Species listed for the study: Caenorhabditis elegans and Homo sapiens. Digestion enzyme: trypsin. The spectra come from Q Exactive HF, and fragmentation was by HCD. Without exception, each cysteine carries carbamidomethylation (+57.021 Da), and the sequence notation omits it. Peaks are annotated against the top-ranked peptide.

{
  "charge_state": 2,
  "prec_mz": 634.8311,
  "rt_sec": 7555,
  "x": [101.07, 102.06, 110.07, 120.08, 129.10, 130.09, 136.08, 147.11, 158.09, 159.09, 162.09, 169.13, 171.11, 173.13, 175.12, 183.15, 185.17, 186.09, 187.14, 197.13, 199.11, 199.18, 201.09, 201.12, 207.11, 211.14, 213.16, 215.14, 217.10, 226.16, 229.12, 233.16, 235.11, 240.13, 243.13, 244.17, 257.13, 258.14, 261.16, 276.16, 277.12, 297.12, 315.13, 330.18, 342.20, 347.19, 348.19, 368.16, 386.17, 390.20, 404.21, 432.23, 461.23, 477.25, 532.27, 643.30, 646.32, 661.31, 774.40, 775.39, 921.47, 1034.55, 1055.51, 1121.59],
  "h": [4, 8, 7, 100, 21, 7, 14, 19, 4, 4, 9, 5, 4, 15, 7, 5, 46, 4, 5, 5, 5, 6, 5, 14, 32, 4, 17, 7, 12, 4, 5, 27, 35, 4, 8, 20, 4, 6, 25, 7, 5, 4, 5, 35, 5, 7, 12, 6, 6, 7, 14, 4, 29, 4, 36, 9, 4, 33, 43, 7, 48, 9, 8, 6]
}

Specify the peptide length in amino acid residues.
12 residues.

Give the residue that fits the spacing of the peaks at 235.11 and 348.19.
Gap 113.08: leucine or isoleucine (L/I), residue mass 113.08.

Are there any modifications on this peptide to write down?
No, there is none to report.

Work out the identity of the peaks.
102.06: imm(E)
120.08: imm(F)
129.10: y1-H2O
130.09: y1-NH3
147.11: y1
173.13: internal SI-CO
186.09: internal AGG
201.09: internal EA
201.12: internal SI
207.11: a2
215.14: internal LE-CO
217.10: b2-H2O
233.16: internal IF-CO
235.11: b2
243.13: internal LE
257.13: internal AGGA
258.14: y2-H2O
261.16: internal IF
276.16: y2
315.13: internal EAGG
330.18: b3-H2O
347.19: y3
348.19: b3
390.20: internal FLE
404.21: y4
461.23: y5
477.25: b4-H2O
532.27: y6
643.30: y7-H2O
661.31: y7
774.40: y8
921.47: y9
1034.55: y10
1121.59: y11

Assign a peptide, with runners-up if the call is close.
FSIFLEAGGAEK
Conf.: near certain